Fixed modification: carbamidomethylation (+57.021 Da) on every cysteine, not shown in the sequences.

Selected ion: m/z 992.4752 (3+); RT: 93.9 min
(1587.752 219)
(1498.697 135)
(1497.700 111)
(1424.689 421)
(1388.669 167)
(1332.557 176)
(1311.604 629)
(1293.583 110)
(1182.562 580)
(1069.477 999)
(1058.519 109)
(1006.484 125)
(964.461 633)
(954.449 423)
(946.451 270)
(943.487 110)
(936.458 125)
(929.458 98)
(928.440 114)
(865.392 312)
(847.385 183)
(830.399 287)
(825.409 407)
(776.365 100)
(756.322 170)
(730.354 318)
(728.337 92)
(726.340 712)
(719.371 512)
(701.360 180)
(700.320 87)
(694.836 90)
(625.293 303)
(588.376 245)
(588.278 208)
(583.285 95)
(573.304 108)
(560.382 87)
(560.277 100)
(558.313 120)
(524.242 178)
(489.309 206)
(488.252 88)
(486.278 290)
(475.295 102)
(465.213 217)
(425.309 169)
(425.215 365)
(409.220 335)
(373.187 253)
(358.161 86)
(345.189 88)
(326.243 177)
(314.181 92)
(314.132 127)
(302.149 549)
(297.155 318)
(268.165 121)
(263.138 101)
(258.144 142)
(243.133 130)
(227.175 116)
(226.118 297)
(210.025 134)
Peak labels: y3 at 409.22; y4 at 524.24; y5 at 625.29; y6 at 726.34; y7 at 825.41; y8 at 954.45; y9 at 1069.48; y10 at 1182.56; y11 at 1311.60; y12 at 1424.69; y13 at 1587.75; y17²⁺ at 1006.48; b3 at 258.14; b8 at 865.39; b9 at 964.46; b13 at 1388.67; y11-H2O at 1293.58; b5-H2O at 488.25; b8-H2O at 847.39; b9-H2O at 946.45; int(LE) at 243.13; int(VPA) at 268.17; int(PAQ) at 297.16; int(EEV) at 358.16; int(PAQQ) at 425.22; int(PAQQY) at 588.28; int(PAQQYL) at 701.36
Leading candidate: TGVFTTEEVPAQQYLEIDEVTTDSFR
Certainty: 99%
Other possibilities: none close
PTMs: none
Formula: C131H199N31O48
Calculated monoisotopic mass: 2974.4084 Da
Explained intensity: 58%
Cleavages seen: 14 of 25
Protein: Collagen alpha-1(XIV) chain (COL14A1, Q05707)
Neutral mass: 2974.404 Da
Residues whose order the peaks leave open: T1-V3, F4-E8, P10-Q13, S24-R26

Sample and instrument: The specimen is from Homo sapiens. Tandem mass spectra were obtained by HCD.